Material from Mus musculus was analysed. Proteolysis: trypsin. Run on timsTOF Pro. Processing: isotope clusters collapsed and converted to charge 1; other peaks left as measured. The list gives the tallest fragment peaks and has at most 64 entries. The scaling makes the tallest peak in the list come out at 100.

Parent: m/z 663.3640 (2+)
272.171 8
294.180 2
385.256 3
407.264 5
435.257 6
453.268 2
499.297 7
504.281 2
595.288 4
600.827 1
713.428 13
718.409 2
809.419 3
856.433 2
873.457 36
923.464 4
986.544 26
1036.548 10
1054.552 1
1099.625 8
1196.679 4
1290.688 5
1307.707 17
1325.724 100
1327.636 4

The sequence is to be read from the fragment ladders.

In neutral form, the 2+ precursor at m/z 663.3640 has a mass of 1324.713 Da.

y fragments, read from the C-terminus, starting with one water and one proton (19.018):
y2 272.171: +253.153 = a gap consistent with P + R
y3 385.256: +113.085 = L/I
y4 499.297: +114.041 = N
y 713.428: +214.131 = a gap consistent with L/I + T
y 873.457: +160.029 = C(+57.02)
y 986.544: +113.087 = L/I
y 1099.625: +113.081 = L/I
y 1196.679: +97.054 = P
From the end of the y ladder to the whole peptide (MH+): 129.04 = E

b series from the N-terminal end, starting value H+ (1.007):
b 453.268: +452.261 = a gap that this step does not resolve
b 1054.552: +601.284 = a gap that this step does not resolve
From the end of the b ladder to the whole peptide (MH+, less water): 253.16 = a gap consistent with P + R

These steps get as far as EPLLC(+57.02)[gap 214.131]NL[gap 253.153], leaving the gaps open. L = Leu or Ile.

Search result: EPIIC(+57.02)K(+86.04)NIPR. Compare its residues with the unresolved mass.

K(+86.04) weighs 214.132, for the gap of 214.131.
PR weighs 253.154, for the gap of 253.153.
Calculated mass 1324.717 Da; observed 1324.713 Da.

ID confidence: 90%
Fragment annotation:
- 272.171: y2+
- 385.256: y3+
- 435.257: b4-H2O+
- 453.268: b4+
- 499.297: y4+
- 595.288: b5-H2O+
- 713.428: y5+
- 809.419: b6-H2O+
- 856.433: y6-NH3+
- 873.457: y6+
- 923.464: b7-H2O+
- 986.544: y7+
- 1036.548: b8-H2O+
- 1054.552: b8+
- 1099.625: y8+
- 1196.679: y9+
- 1325.724: prec+